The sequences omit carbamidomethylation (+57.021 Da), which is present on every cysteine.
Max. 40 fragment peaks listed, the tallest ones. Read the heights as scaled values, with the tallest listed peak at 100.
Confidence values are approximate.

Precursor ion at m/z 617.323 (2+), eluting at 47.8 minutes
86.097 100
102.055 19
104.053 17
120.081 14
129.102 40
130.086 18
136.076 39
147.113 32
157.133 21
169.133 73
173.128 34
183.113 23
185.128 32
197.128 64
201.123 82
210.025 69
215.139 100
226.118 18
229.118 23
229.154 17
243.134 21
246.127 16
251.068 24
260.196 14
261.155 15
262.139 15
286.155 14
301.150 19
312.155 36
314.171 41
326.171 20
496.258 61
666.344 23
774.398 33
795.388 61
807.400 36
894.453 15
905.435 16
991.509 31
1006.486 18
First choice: EIPVEYAAVDK (99%)
Formula: C56H88N12O19
Explained intensity: 44%
Bond coverage: 6 of 10
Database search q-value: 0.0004
From protein: Pyroglutamyl-peptidase I (PLOB_00001599, A0ABN8Q757)
Order taken from the database: E1-I2, Y6-V9
Peak labels: 86.097 [L/I immonium], 215.139 [a2], 496.258 [y9++], 795.388 [y7], 129.102 [y1-H2O], 136.076 [Y immonium], 147.113 [y1], 991.509 [y9], 666.344 [y6], 243.134 [b2], 326.171 [int. PVE], 102.055 [a1], 130.086 [y1-NH3], 262.139 [y2], 894.453 [y8]

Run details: Species sampled: Porites lobata. Conditions of this sample: material: coral fragment; extract: host S9 post-mitochondrial protein fraction, tryptic digest. Digestion was done with trypsin. Spectra were recorded on Q Exactive using HCD fragmentation.